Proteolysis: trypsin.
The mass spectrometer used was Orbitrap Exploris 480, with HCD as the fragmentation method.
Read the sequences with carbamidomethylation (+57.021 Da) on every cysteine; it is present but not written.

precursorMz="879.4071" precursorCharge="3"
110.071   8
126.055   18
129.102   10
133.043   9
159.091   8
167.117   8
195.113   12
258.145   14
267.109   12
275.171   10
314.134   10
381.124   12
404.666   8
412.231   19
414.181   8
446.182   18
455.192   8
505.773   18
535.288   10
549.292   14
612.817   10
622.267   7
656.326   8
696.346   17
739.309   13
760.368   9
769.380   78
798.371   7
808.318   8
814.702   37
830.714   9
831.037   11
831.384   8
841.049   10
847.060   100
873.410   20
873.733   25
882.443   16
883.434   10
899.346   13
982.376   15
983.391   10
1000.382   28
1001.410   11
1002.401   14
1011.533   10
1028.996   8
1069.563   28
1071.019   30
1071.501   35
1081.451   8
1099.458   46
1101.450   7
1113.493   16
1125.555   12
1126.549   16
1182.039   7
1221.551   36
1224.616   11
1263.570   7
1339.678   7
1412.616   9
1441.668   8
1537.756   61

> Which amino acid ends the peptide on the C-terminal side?
Lysine, written K.

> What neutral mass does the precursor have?
Mass (neutral) 2635.199 Da, computed as (m/z − 1.00728) × 3.

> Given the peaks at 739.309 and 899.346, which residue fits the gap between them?
The difference is 160.037, which corresponds to cysteine (C) with carbamidomethylation, residue mass 160.031.

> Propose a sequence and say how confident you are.
  PPPCESACTVPTDVDKWFHHQK [99%]

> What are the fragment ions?
110.071	immonium H
129.102	y1-H2O
133.043	immonium C(cam)
159.091	immonium W
167.117	a2
195.113	b2
258.145	y2-NH3
275.171	y2
314.134	internal-PTD
412.231	y3
505.773	y7^2
549.292	y4
612.817	y9^2
656.326	internal-PTDVDK
696.346	y5
739.309	b7
760.368	y12-H2O^2
769.380	y12^2
814.702	y20^3
847.060	y21^3
873.410	p-H2O^3
873.733	p-NH3^3
882.443	y6
899.346	b8
982.376	b9-H2O
1000.382	b9
1081.451	b10-H2O
1099.458	b10
1125.555	y8
1126.549	y8+i
1221.551	y20^2
1224.616	y9
1339.678	y10
1537.756	y12